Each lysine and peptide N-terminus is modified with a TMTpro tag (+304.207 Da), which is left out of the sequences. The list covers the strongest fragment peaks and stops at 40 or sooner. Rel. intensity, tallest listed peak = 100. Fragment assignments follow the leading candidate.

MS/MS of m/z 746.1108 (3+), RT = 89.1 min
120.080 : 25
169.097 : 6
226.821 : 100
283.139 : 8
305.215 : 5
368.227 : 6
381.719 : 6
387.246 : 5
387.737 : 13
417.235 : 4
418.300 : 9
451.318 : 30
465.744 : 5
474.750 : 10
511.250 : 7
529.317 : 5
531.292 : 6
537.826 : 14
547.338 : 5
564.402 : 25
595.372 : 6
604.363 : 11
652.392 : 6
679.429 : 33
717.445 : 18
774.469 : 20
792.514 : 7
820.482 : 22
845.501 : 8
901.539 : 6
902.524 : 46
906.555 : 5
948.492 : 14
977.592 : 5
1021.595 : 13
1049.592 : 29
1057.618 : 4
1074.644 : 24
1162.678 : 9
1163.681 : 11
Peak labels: 120.080 [imm. F], 169.097 [int PA], 283.139 [int PAN], 305.215 [cleaved tag], 418.300 [b1], 451.318 [y1], 511.250 [int PANLD], 529.317 [y7-NH3 2+], 537.826 [y7 2+], 547.338 [b2], 564.402 [y2], 604.363 [b3], 679.429 [y3], 717.445 [b4], 774.469 [b5], 792.514 [y4], 845.501 [b6], 902.524 [b7], 906.555 [y5], 977.592 [y6], 1021.595 [a8], 1049.592 [b8], 1057.618 [y7-NH3], 1074.644 [y7], 1162.678 [b9], 1163.681 [b9 iso1]
Sequences that fit:
#1 IQ[+0.9840]GIGAGFIPANLDLK 0.99
Mods: deamidation on Q2 | Precursor mass error: -0.8 ppm | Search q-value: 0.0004 | Neutral mass: 2235.311 Da | Residues whose order the peaks leave open: none

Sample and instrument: The enzyme used for digestion was trypsin. Instrument used: Orbitrap Fusion Lumos.